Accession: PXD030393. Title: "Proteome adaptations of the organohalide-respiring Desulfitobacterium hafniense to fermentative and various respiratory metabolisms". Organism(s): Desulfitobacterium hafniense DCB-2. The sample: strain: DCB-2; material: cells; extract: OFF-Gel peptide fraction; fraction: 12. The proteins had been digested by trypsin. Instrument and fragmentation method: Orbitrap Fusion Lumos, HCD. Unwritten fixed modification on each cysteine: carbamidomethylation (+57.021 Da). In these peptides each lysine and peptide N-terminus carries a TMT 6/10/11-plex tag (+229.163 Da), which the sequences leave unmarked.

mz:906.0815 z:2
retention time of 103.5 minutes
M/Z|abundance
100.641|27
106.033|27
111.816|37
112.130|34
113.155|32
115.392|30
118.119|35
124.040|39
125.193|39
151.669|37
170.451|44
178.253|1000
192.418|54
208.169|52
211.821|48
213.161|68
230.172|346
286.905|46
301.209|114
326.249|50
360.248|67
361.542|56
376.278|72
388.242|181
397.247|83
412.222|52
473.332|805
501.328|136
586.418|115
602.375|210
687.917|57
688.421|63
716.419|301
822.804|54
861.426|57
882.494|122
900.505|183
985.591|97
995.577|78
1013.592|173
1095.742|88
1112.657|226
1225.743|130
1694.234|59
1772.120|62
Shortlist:
#1 ASITNPSLVIIPK	confident
Monoisotopic mass: 1810.1334 Da
Explained intensity: 65%
Cleavage: one end was not made by the enzyme
Annotation: internal LV at 213.161, intact tag at 230.172, b1 at 301.209, a2 at 360.248, y1 at 376.278, b2 at 388.242, internal PSLV at 397.247, internal NPSL at 412.222, y2 at 473.332, b3 at 501.328, y3 at 586.418, b4 at 602.375, a5 at 688.421, b5 at 716.419, b7-H2O at 882.494, b7 at 900.505, a8 at 985.591, b8-H2O at 995.577, b8 at 1013.592, y8 at 1095.742, b9 at 1112.657, b10 at 1225.743